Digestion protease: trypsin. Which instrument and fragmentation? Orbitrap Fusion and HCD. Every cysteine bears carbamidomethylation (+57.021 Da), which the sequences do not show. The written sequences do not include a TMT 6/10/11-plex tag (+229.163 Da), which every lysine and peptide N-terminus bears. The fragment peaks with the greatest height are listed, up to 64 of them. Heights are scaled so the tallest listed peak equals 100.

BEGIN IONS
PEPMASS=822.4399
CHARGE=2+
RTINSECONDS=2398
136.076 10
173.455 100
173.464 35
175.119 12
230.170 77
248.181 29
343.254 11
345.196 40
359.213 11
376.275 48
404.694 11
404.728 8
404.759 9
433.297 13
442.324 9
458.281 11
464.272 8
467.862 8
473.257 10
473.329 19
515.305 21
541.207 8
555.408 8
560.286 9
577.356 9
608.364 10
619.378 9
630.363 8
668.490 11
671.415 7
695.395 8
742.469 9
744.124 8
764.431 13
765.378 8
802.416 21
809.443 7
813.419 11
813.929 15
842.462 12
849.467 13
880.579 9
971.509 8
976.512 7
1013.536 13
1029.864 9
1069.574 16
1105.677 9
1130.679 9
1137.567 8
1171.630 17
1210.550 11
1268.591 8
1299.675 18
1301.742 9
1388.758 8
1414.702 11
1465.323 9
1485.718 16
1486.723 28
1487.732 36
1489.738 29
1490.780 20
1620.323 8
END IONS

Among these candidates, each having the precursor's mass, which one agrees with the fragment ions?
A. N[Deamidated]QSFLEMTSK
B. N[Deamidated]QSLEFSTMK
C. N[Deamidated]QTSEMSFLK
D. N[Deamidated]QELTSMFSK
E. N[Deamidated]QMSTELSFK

N[Deamidated]QSLEFSTMK, listed as B.

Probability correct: 99%
Peak assignments: whole tag at 230.170 | y(1) at 376.275 | b(1) at 345.196 | b(5) at 802.416 | y(9) at 1299.675 | y(8) at 1171.630 | prec-NH3²⁺ at 813.929 | y(5) at 842.462 | prec-H2O²⁺ at 813.419 | b(2) at 473.257 | y(3) at 608.364 | b(3) at 560.286 | y(6) at 971.509 | b(9) at 1268.591 | b(8) at 1137.567 | y(4) at 695.395